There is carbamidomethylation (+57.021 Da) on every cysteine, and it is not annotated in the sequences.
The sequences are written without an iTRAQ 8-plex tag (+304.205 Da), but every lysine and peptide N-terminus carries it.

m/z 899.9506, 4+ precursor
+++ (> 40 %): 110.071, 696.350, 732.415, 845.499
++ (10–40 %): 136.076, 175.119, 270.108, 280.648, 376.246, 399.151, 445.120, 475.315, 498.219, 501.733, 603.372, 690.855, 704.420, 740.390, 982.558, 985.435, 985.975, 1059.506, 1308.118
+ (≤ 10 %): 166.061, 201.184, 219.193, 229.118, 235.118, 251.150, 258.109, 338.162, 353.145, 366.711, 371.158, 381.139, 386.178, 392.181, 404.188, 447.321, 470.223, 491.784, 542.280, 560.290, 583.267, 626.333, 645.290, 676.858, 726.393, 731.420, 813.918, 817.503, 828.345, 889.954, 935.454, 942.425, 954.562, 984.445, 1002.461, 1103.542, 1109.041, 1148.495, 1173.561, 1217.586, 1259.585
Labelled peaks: y1+ +R = 175.12, y3+ +ND = 404.19, y4+ +R = 560.29, y4++ = 280.65, y5++ +D = 338.16, y8+ +PTE = 1002.46, y8++ = 501.73, y9++ +Y = 583.27, y11++ +LL = 696.35, y15++ = 935.45, y16++ +T = 985.98, y17++ +F = 1059.51, y18++ +V = 1109.04, y19++ +E = 1173.56, y21++ +GD = 1259.59, y22++ +P = 1308.12, b1+ +A = 376.25, b2+ +V = 475.32, b3+ +Q = 603.37, b4+ +E = 732.42, b5+ +I = 845.50, b6+ +H = 982.56, b6++ = 491.78, b9++ +PGD = 626.33, b10++ +E = 690.86, b11++ +V = 740.39, b12++ +F = 813.92, b17++ = 1103.54, y3-H2O+ = 386.18, y4-H2O+ = 542.28, y8-H2O+ = 984.45, y8-NH3+ = 985.44, y9-NH3+ = 1148.50, a2+ = 447.32, a4+ = 704.42, a5+ = 817.50, a6+ = 954.56, internal-EV = 229.12, internal-HP = 235.12, internal-IH = 251.15, internal-QE = 258.11, internal-PGD = 270.11, internal-YID = 392.18, internal-PGDE = 399.15, internal-PGDEV = 498.22, internal-PGDEVF = 645.29, H immonium = 110.07, Y immonium = 136.08
Hits:
- AVQEIHPGDEVFTSYIDLLYPTEDRNDR: 99%
Modified residues: only the fixed ones; Molecular formula: C152[13C]7H242N41[15N]O53; Error: -0.1 ppm; Intensity explained: 88%; Backbone bonds with an ion: 19 of 27; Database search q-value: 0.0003; From protein: N-lysine methyltransferase SMYD2 (Smyd2, Q7M6Z3); Protein positions: 226-253; Observed mass: 3595.773 Da; Stretches of unproven order: G8-D9, S14-D17, P21-E23, N26-D27

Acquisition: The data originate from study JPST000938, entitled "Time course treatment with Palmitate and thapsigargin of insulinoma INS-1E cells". Organism(s): Rattus rattus. The sample: material: INS-1E insulinoma cells; strain: INS-1E. Digestion was done with trypsin. Instrument and fragmentation method: LTQ Orbitrap Velos, HCD.